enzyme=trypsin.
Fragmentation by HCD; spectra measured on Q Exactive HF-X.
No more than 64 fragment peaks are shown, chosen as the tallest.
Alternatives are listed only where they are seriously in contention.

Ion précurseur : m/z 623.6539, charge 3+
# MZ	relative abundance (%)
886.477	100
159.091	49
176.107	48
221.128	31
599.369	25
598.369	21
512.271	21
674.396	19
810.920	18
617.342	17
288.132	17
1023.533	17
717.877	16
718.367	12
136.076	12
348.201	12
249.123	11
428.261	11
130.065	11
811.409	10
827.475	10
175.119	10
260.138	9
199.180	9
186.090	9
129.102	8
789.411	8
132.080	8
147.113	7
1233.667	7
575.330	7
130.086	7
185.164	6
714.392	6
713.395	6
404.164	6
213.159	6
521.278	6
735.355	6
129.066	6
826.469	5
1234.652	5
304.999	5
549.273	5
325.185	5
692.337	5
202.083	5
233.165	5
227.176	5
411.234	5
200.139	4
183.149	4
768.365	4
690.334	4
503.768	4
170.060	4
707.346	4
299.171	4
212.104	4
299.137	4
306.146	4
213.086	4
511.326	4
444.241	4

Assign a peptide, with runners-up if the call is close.
FTWSNPLHPDVFPGVR
Match confidence: 99%

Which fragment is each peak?
y1 175.119
y4 428.261
y5 575.330
y6 674.396
y8 886.477
y9 1023.533
y9^2 512.271
y11 1233.667
y11^2 617.342
y13^2 717.877
y14^2 810.920
b2 249.123
y4-NH3 411.234
a2 221.128
internal SN 202.083
internal NP 212.104
internal PD 213.086
internal TW-CO 260.138
internal TW 288.132
internal SNP 299.137
internal NPL 325.185
internal PLH 348.201
imm(W) 159.091